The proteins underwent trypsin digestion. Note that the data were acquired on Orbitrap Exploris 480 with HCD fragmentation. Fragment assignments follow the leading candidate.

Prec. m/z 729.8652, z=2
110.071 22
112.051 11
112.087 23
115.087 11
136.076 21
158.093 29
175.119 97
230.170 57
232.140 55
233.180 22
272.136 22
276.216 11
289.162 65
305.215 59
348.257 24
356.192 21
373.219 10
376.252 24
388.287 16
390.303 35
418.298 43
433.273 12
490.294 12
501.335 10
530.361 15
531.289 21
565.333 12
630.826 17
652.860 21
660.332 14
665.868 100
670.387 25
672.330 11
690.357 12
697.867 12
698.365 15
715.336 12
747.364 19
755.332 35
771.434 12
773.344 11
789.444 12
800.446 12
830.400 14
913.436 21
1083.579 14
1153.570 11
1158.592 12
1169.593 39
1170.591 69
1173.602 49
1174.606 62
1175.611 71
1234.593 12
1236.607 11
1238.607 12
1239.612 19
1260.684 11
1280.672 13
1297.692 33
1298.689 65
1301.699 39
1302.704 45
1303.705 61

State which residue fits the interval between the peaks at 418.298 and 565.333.
That is a gap of 147.035, so it matches methionine (M) with oxidation (residue mass 147.035).

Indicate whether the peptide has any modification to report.
Yes. What should be reported: a TMTpro tag on the N-terminus, oxidation on M2 and oxidation on M3.

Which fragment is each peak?
y1 +R 175.119
y2 +N 289.162
y4 +LE 531.289
y5 +E 660.332
y6 +S 747.364
b1 +[TMTpro]-L 418.298
b2 +M[Oxidation] 565.333
y1-17 158.093
y2-17 272.136
y7-64 830.400
b2-64 501.335
a1 390.303
precursor-64(2+) 697.867
imm. R-17 112.087
tag ion 305.215
precursor-64(2+) isotope 698.365

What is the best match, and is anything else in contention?
[TMTpro]-LM[Oxidation]M[Oxidation]SELENR (0.99)

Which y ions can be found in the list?
y1, y2, y4, y5 and y6.